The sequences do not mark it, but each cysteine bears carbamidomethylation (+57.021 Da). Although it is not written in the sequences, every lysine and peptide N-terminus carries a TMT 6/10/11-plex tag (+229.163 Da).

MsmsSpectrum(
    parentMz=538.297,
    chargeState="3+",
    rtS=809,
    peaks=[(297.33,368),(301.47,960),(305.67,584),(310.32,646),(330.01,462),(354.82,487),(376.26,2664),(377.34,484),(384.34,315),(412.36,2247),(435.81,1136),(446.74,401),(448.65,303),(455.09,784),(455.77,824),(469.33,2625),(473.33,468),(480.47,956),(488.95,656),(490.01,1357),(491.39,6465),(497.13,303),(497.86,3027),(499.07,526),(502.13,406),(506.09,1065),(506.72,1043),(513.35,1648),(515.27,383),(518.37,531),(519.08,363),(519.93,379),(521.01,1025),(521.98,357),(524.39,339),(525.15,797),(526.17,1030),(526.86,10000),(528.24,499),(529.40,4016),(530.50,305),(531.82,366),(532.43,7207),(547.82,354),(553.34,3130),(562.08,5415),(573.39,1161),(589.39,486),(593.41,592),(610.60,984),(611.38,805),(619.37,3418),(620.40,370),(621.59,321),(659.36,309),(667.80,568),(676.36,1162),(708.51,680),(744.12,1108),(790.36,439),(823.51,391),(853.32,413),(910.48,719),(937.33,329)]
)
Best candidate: HLLDDNGQDK
Conf.: confident
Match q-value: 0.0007; Residues the ladder does not order: H1-L2
Annotation:
532.43,prec-H2O+++
491.39,y2
562.08,b8++
619.37,y3
497.86,b7++
376.26,y1
469.33,b6++
412.36,b5++
676.36,y4
480.47,b2
708.51,b4
593.41,b3
377.34,y1 isotope
473.33,y2-H2O
790.36,y5
823.51,b5
620.40,y3 isotope
659.36,y4-NH3

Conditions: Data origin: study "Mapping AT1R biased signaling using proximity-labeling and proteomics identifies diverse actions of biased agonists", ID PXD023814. The sample was obtained from Homo sapiens. Sample conditions: material: cells (streptavidin-enriched proximity-labeled proteins); genotype: doxycycline-inducible AT1R-APEX overexpression; extract: biotin-streptavidin enrichment; method: TMT multiplexed labeling, Orbitrap. Cleaved with trypsin. Ion dissociation was performed by CID. Fragment m/z values are accurate only to about 0.5.